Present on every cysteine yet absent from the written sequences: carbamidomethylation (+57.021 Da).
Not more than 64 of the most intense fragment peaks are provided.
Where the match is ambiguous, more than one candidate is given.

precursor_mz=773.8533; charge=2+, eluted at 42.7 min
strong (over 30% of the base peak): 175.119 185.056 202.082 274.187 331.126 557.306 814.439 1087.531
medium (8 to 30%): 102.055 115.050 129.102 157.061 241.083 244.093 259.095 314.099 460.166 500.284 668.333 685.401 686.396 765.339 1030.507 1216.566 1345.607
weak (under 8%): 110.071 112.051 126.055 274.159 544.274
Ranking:
#1 SNEEGSEEKGPEVR, 99%
Theoretical neutral mass: 1545.6907 Da; Backbone bonds with an ion: 10 of 13; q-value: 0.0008; Protein: 14-3-3 protein sigma (SFN, P31947); Taxon: Homo sapiens; Stretches of unproven order: S1-N2, S6-E7, P11-E12
Peaks accounted for: 175.119 (y1), 274.187 (y2), 500.284 (y4), 557.306 (y5), 685.401 (y6), 814.439 (y7), 1030.507 (y9), 1087.531 (y10), 544.274 (y10(2+)), 1216.566 (y11), 1345.607 (y12), 202.082 (b2), 331.126 (b3), 460.166 (b4), 185.056 (b2-17), 314.099 (b3-17), 765.339 (parent-17(2+)), 241.083 (int. EE-18), 244.093 (int. NE), 259.095 (int. EE), 102.055 (Imm-E)

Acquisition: The sample originates from Homo sapiens. Proteins were proteolysed with trypsin. Spectra were acquired by HCD fragmentation; the instrument was Q Exactive.